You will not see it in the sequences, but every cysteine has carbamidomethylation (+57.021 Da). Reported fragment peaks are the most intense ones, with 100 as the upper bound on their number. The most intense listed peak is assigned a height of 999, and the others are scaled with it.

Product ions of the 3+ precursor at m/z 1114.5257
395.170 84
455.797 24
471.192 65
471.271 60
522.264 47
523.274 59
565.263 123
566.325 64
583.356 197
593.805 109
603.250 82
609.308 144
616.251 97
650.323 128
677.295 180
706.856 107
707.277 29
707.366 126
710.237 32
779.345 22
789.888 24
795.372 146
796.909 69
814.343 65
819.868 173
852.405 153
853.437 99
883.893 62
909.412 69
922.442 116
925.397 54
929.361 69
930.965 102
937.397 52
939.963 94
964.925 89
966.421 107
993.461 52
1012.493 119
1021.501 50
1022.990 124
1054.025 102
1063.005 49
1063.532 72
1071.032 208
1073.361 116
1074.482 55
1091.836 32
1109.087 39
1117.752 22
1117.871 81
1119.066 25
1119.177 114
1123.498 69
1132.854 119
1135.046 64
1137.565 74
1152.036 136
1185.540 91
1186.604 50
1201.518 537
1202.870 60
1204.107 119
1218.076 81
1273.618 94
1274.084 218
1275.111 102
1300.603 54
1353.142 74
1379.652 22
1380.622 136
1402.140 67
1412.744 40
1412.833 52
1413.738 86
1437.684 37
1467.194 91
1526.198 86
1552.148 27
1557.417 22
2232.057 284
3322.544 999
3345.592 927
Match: NINKLPNNNYNLYQSSYVEYNWSNNFK via the M+1 peak
Confidence: 90%
Other possibilities: none
Chemical formula: C151H214N40O47
Calculated monoisotopic mass: 3339.5585 Da
Intensity explained: 26%
Backbone bonds with an ion: 12 of 26
Measured neutral mass: 3340.555 Da (M+1 peak)
Order taken from the database: N1-L5, P6-N7, N8-N11, Y13-Y17, N25-K27
Fragment matches:
y4 522.264
b5-17 566.325
b5 583.356
int PNNNY 603.250
y5 609.308
b11^2 650.323
b12^2 706.856
y6 795.372
y7 909.412
b16-17^2 930.965
y15^2 964.925
b17-17^2 1012.493
b19^2 1135.046
y9 1201.518
b21^2 1273.618
y20^2 1274.084
y10 1300.603
b12 1412.744
b12 13C 1413.738
b24^2 1467.194

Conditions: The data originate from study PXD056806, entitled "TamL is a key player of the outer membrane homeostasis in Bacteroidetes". The analysed material came from Flavobacterium johnsoniae. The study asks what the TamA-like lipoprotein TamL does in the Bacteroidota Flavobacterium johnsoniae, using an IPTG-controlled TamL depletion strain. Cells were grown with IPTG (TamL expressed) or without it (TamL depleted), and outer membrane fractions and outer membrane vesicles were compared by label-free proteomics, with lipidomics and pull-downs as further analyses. The sample: medium: CYE medium. Proteins were subjected to digestion with trypsin. Spectrometer: timsTOF Pro.